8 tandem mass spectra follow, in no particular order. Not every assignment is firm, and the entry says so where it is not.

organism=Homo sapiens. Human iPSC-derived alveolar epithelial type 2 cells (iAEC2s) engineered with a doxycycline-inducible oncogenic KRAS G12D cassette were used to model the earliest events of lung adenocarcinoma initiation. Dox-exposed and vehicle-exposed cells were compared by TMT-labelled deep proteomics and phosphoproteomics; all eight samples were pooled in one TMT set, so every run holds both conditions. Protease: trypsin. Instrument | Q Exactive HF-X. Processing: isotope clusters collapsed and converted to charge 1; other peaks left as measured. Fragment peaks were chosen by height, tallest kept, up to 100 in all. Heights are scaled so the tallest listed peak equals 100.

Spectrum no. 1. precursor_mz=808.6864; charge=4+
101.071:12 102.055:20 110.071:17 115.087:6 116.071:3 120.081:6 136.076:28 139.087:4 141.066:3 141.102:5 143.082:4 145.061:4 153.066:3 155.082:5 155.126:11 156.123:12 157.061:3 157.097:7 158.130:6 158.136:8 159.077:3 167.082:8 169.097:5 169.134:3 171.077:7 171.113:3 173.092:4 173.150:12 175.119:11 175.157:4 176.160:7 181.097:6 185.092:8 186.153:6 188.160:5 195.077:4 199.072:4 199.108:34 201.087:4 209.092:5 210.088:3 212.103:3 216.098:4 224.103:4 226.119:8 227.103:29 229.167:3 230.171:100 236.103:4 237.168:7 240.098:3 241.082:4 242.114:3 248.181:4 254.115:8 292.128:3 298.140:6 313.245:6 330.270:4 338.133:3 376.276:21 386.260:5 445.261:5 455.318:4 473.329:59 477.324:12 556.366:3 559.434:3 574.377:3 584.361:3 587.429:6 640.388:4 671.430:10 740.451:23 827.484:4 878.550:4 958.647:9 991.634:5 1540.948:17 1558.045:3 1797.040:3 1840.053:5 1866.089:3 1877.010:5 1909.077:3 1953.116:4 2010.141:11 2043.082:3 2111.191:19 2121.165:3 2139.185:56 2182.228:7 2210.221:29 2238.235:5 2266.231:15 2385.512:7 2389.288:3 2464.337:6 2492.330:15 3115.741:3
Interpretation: (+229.16)-K(+229.16)FSGFSAK(+229.16)PNNSGEAPSS(+79.97)PTPK(+229.16) (prob. 0.95)
Mods: a TMT 6/10/11-plex tag on the N-terminus, a TMT 6/10/11-plex tag on K1, a TMT 6/10/11-plex tag on K8, phosphorylation on S18 and a TMT 6/10/11-plex tag on K22; Molecular formula: C130[13C]16H232N31[15N]4O44P
Labelled peaks: 376.276: y1 | 473.329: y2 | 237.168: y2^2 | 574.377: y3 | 671.430: y4 | 587.429: b1 | 878.550: b4 | 1540.948: b8 | 1866.089: b11 | 1953.116: b12 | 2010.141: b13 | 2139.185: b14 | 2210.221: b15 | 455.318: y2-H2O | 556.366: y3-H2O | 740.451: y5-H3PO4 | 827.484: y6-H3PO4 | 2121.165: b14-H2O | 559.434: a1 | 2111.191: a14 | 2182.228: a15 | 292.128: FSG internal | 298.140: EAP internal | 102.055: imm E | 120.081: imm F | 230.171: cleaved tag

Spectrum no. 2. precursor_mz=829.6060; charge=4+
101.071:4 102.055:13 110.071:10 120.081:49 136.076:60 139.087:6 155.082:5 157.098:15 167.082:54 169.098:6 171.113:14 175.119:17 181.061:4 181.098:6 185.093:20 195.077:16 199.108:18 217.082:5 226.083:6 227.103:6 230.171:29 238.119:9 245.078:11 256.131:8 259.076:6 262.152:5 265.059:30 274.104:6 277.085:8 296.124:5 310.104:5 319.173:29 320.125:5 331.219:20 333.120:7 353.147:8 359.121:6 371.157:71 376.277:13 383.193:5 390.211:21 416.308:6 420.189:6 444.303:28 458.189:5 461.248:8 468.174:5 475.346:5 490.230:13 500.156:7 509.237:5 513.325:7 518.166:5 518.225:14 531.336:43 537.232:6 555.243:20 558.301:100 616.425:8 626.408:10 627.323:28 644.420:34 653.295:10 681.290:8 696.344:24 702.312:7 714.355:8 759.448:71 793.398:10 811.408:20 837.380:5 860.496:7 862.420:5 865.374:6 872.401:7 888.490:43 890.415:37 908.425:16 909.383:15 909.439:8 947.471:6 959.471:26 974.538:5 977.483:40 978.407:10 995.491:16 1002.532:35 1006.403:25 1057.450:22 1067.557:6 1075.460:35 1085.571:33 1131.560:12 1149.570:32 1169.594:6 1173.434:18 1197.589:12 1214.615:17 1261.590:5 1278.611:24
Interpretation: (+229.16)-TISIDENM(+15.99)EPSPTGDFYPS(+79.97)PSS(+79.97)PAAGSR (prob. 0.95)
Mods: a TMT 6/10/11-plex tag on the N-terminus, oxidation on M8, phosphorylation on S19 and phosphorylation on S22; Molecular formula: C132[13C]4H210N33[15N]O56P2S
Labelled peaks: 175.119: y1 | 262.152: y2 | 319.173: y3 | 390.211: y4 | 461.248: y5 | 558.301: y6 | 909.383: y9 | 1173.434: y11 | 331.219: b1 | 444.303: b2 | 531.336: b3 | 644.420: b4 | 759.448: b5 | 888.490: b6 | 1002.532: b7 | 1149.570: b8 | 1278.611: b9 | 627.323: y7-H3PO4 | 714.355: y8-H3PO4 | 811.408: y9-H3PO4 | 978.407: y10-H3PO4 | 1075.460: y11-H3PO4 | 513.325: b3-H2O | 626.408: b4-H2O | 1085.571: b8-CH4SO | 1131.560: b8-H2O | 1214.615: b9-CH4SO | 1261.590: b9-NH3 | 416.308: a2 | 616.425: a4 | 860.496: a6 | 974.538: a7 | 157.098: PS-CO internal | 167.082: PS-H2O internal | 169.098: PA internal | 171.113: PT-CO internal | 181.098: PT-H2O internal | 185.093: PS internal | 199.108: PT internal | 217.082: DE-CO internal | 227.103: EP internal | 238.119: PTG-H2O internal | 245.078: DE internal | 256.131: PTG internal | 259.076: M(+15.99)E-H2O internal | 265.059: PS(+79.97) internal | 274.104: TGD internal | 277.085: M(+15.99)E internal | 320.125: GDF internal | 359.121: DEN internal | 371.157: PTGD internal | 383.193: PSPT internal | 518.225: PTGDF internal | 555.243: PSPTGD internal | 681.290: PTGDFY internal | 102.055: imm E | 120.081: imm F | 136.076: imm Y | 230.171: cleaved tag

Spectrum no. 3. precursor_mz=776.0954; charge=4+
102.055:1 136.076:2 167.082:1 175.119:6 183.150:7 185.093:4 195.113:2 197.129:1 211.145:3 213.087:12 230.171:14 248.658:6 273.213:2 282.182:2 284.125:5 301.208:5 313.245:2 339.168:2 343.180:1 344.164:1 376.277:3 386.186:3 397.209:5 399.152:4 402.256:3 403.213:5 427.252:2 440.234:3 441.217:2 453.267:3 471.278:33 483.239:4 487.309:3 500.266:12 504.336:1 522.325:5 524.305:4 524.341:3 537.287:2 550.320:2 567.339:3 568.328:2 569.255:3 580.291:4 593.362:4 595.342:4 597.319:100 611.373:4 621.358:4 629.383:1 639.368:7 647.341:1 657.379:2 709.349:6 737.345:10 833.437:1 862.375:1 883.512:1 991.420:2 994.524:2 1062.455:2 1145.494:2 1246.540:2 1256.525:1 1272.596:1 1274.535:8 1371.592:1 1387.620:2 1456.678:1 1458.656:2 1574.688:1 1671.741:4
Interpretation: (+229.16)-ATS(+79.97)PAPDADS(+79.97)C(+57.02)C(+57.02)K(+229.16)EPLADPPPMR (prob. 0.90)
Mods: a TMT 6/10/11-plex tag on the N-terminus, phosphorylation on S3, phosphorylation on S10, carbamidomethylation on C11, carbamidomethylation on C12 and a TMT 6/10/11-plex tag on K13; Molecular formula: C118[13C]8H205N31[15N]2O47P2S3
Labelled peaks: 175.119: y1 | 403.213: y3 | 500.266: y4 | 597.319: y5 | 301.208: b1 | 402.256: b2 | 569.255: b3 | 737.345: b5 | 386.186: y3-NH3 | 483.239: y4-NH3 | 580.291: y5-NH3 | 471.278: b3-H3PO4 | 568.328: b4-H3PO4 | 639.368: b5-H3PO4 | 273.213: a1 | 709.349: a5 | 183.150: PL-CO internal | 185.093: PD-CO internal | 195.113: PP internal | 211.145: PL internal | 213.087: PD internal | 282.182: PLA internal | 284.125: APD internal | 397.209: PLAD internal | 399.152: PDAD internal | 487.309: K(+229.16)E internal | 647.341: C(+57.02)K(+229.16)E internal | 102.055: imm E | 230.171: cleaved tag

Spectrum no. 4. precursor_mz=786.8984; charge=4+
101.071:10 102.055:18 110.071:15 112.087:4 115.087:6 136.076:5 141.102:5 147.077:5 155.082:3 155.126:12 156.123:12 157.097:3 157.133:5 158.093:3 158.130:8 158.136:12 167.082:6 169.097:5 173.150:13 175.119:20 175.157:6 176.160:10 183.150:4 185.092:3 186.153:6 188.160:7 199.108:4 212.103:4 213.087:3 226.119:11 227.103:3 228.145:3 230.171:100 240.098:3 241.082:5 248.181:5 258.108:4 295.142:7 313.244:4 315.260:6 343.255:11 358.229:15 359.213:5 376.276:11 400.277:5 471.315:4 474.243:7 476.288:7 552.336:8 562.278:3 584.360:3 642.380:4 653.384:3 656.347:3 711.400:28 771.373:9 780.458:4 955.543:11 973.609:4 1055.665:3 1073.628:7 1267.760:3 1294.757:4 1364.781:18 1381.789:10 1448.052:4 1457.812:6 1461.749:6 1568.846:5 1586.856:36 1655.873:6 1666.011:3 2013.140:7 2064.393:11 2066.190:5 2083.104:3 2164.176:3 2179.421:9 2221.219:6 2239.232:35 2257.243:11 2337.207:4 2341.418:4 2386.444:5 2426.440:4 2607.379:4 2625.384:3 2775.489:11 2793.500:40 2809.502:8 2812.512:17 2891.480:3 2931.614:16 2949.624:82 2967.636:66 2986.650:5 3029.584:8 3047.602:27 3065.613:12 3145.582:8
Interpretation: (+229.16)-LGAGGGS(+79.97)PEK(+229.16)SPS(+79.97)AQELK(+229.16)EQGNR (prob. 0.50); alternatively (+229.16)-LGAGGGS(+79.97)PEK(+229.16)S(+79.97)PSAQELK(+229.16)EQGNR (prob. 0.40)
Labelled peaks (first sequence): 175.119: y1 | 474.243: y4 | 1073.628: y7 | 343.255: b1 | 400.277: b2 | 471.315: b3 | 642.380: b6 | 158.093: y1-NH3 | 711.400: b7-H3PO4 | 1294.757: b10-H3PO4 | 1381.789: b11-H3PO4 | 1461.749: b11-H2O | 315.260: a1 | 101.071: imm Q | 102.055: imm E | 112.087: imm R-NH3 | 230.171: cleaved tag

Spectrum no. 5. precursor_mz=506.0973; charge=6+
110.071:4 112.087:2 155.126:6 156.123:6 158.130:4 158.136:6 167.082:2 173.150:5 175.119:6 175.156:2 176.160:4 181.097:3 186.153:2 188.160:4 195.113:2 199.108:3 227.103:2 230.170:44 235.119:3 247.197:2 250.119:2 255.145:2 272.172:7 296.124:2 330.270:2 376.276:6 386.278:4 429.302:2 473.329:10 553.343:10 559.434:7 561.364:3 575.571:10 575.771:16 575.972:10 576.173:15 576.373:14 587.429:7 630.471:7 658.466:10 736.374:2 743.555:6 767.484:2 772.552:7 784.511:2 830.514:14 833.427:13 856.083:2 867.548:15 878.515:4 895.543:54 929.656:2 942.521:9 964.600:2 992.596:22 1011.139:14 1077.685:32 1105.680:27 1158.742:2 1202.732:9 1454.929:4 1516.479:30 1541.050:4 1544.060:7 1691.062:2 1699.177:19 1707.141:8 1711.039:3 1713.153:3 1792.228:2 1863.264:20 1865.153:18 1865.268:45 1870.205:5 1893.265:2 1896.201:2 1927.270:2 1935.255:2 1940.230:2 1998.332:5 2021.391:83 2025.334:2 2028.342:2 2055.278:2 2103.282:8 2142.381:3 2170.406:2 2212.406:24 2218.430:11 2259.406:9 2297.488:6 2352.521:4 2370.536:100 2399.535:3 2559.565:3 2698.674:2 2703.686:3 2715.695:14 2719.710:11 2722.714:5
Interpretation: (+229.16)-RRPGAQPLPPPPPSQS(+79.97)PEPTEPHPR (prob. 0.65); alternatively (+229.16)-RRPGAQPLPPPPPS(+79.97)QSPEPTEPHPR (prob. 0.25)
Labelled peaks (first sequence): 175.119: y1 | 272.172: y2 | 736.374: y6 | 833.427: y7 | 767.484: b5 | 895.543: b6 | 992.596: b7 | 1105.680: b8 | 553.343: b8^2 | 1202.732: b9 | 255.145: y2-NH3 | 878.515: b6-NH3 | 867.548: a6 | 964.600: a7 | 1077.685: a8 | 110.071: imm H | 112.087: imm R-NH3 | 230.170: cleaved tag

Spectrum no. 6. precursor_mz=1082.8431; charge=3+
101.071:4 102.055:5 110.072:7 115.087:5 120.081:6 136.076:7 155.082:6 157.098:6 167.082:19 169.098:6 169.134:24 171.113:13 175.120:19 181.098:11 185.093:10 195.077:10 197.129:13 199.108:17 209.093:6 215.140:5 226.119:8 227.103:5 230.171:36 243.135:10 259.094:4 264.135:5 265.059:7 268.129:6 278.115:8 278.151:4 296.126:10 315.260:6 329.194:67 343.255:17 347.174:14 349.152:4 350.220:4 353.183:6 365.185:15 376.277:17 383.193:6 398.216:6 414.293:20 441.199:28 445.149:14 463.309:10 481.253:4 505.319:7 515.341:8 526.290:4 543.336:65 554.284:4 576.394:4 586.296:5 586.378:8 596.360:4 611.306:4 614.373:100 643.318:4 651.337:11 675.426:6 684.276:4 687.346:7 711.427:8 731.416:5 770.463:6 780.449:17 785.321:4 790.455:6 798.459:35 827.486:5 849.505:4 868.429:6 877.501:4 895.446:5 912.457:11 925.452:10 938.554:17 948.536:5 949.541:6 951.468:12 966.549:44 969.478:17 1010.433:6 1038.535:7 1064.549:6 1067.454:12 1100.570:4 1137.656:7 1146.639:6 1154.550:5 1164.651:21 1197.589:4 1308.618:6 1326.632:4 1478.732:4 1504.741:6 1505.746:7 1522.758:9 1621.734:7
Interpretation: (+229.16)-LAEAPSPAPTPSPT(+79.97)PVEDLGPQTSTS(+79.97)PGR (prob. 0.50); alternatively (+229.16)-LAEAPSPAPTPS(+79.97)PTPVEDLGPQTSTS(+79.97)PGR (prob. 0.45)
Labelled peaks (first sequence): 175.120: y1 | 329.194: y3 | 684.276: y6 | 785.321: y7 | 1010.433: y9 | 1067.454: y10 | 343.255: b1 | 414.293: b2 | 543.336: b3 | 614.373: b4 | 711.427: b5 | 798.459: b6 | 966.549: b8 | 1164.651: b10 | 398.216: y4-H3PO4 | 586.296: y6-H3PO4 | 687.346: y7-H3PO4 | 912.457: y9-H3PO4 | 969.478: y10-H3PO4 | 1197.589: y12-H3PO4 | 1326.632: y13-H3PO4 | 1522.758: y15-H3PO4 | 596.360: b4-H2O | 780.449: b6-H2O | 877.501: b7-H2O | 948.536: b8-H2O | 1146.639: b10-H2O | 315.260: a1 | 515.341: a3 | 586.378: a4 | 770.463: a6 | 938.554: a8 | 155.082: GP internal | 157.098: PS-CO internal | 167.082: PS-H2O internal | 169.098: AP internal | 169.134: PV-CO internal | 171.113: LG internal | 181.098: PT-H2O internal | 185.093: PS internal | 197.129: PV internal | 199.108: PT internal | 226.119: PQ internal | 265.059: S(+79.97)P internal | 353.183: APSP internal | 383.193: PTPS internal | 441.199: PVED internal | 554.284: PVEDL internal | 611.306: PVEDLG internal | 101.071: imm Q | 102.055: imm E | 230.171: cleaved tag | 949.541: b8-H2O+i

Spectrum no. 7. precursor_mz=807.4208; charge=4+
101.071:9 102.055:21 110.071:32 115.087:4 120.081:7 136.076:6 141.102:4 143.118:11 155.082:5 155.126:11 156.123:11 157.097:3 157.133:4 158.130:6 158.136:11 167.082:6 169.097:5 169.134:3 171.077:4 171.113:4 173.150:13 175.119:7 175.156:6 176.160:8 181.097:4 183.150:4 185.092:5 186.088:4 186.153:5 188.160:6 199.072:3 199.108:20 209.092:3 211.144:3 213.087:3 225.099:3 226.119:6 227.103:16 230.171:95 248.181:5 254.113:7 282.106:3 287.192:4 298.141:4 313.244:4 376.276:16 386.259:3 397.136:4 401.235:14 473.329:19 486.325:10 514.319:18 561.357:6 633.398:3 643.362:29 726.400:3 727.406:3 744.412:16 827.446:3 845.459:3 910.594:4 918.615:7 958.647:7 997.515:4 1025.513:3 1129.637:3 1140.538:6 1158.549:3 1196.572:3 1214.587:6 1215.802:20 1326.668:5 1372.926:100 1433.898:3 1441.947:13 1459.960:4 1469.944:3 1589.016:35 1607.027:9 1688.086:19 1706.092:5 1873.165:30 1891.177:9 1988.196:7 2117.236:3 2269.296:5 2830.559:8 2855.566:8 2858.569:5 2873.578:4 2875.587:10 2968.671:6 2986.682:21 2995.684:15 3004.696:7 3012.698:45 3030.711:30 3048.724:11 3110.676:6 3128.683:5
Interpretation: (+229.16)-GNIETTS(+79.97)EDGQVFS(+79.97)PK(+229.16)K(+229.16)GQK(+229.16) (prob. 0.95)
Mods: a TMT 6/10/11-plex tag on the N-terminus, phosphorylation on S7, phosphorylation on S14, a TMT 6/10/11-plex tag on K16, a TMT 6/10/11-plex tag on K17 and a TMT 6/10/11-plex tag on K20; Molecular formula: C123[13C]16H230N30[15N]4O48P2
Labelled peaks: 376.276: y1 | 561.357: y3 | 918.615: y4 | 1372.926: y6 | 287.192: b1 | 401.235: b2 | 514.319: b3 | 643.362: b4 | 744.412: b5 | 845.459: b6 | 1441.947: y7-H3PO4 | 1589.016: y8-H3PO4 | 1688.086: y9-H3PO4 | 1873.165: y11-H3PO4 | 1988.196: y12-H3PO4 | 2117.236: y13-H3PO4 | 726.400: b5-H2O | 827.446: b6-H2O | 1158.549: b9-H3PO4 | 486.325: a3 | 101.071: imm Q | 102.055: imm E | 120.081: imm F | 230.171: cleaved tag

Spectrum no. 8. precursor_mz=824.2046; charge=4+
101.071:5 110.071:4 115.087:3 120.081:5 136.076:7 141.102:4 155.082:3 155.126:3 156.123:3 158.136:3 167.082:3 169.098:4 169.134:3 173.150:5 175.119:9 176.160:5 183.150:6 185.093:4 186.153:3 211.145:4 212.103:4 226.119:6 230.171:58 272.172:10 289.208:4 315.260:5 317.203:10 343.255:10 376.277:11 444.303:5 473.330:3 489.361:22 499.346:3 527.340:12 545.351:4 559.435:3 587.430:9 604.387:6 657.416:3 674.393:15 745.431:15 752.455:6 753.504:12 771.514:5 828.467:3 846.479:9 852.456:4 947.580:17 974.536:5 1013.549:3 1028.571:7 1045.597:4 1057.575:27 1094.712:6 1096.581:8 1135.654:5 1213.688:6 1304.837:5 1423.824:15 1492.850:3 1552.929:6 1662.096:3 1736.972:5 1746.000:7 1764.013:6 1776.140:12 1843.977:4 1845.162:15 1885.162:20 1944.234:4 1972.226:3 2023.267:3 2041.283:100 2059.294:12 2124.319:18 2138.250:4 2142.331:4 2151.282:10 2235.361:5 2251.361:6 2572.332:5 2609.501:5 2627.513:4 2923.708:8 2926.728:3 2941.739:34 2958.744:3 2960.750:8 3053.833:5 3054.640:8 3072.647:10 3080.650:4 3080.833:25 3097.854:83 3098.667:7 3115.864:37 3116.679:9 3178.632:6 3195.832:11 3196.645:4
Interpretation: (+229.16)-LTTEATQT(+79.97)PVS(+79.97)NK(+229.16)K(+229.16)PVFDLK(+229.16) (prob. 0.99)
Mods: a TMT 6/10/11-plex tag on the N-terminus, phosphorylation on T8, phosphorylation on S11, a TMT 6/10/11-plex tag on K13, a TMT 6/10/11-plex tag on K14 and a TMT 6/10/11-plex tag on K20; Molecular formula: C131[13C]16H247N29[15N]4O46P2
Labelled peaks: 376.277: y1 | 489.361: y2 | 604.387: y3 | 947.580: y6 | 1304.837: y7 | 1662.096: y8 | 1776.140: y9 | 343.255: b1 | 444.303: b2 | 545.351: b3 | 674.393: b4 | 745.431: b5 | 846.479: b6 | 974.536: b7 | 1845.162: y10-H3PO4 | 1944.234: y11-H3PO4 | 2041.283: y12-H3PO4 | 527.340: b3-H2O | 828.467: b6-H2O | 1057.575: b8-H3PO4 | 315.260: a1 | 101.071: imm Q | 120.081: imm F | 230.171: cleaved tag